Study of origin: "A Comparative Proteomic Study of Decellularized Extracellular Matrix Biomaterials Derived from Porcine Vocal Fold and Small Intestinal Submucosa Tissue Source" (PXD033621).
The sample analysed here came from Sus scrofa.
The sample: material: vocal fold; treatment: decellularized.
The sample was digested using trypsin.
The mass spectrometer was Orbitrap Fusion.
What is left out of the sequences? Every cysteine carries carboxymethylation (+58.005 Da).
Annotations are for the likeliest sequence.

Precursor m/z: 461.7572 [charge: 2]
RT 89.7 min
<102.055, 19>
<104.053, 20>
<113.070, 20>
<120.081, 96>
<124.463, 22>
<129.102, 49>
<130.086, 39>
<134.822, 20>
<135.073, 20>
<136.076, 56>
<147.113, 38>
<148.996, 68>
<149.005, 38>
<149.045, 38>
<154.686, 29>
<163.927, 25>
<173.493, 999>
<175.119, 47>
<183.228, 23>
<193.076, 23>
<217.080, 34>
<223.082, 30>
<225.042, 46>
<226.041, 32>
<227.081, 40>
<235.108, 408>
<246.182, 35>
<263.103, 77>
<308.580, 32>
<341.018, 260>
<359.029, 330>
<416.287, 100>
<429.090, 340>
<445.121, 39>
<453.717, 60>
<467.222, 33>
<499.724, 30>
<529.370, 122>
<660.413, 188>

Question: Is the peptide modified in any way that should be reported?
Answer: Negative.

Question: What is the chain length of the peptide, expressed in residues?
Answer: The peptide has 8 residues.

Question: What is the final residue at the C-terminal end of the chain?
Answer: The residue is lysine (K).

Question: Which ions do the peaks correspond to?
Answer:
m/z 147.113: y1
m/z 246.182: y2
m/z 416.287: y4
m/z 529.370: y5
m/z 660.413: y6
m/z 263.103: b2
m/z 129.102: y1-H2O
m/z 130.086: y1-NH3
m/z 235.108: a2
m/z 104.053: imm(M)
m/z 120.081: imm(F)

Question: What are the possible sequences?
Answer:
#1 DFMIGLVK, probability 99%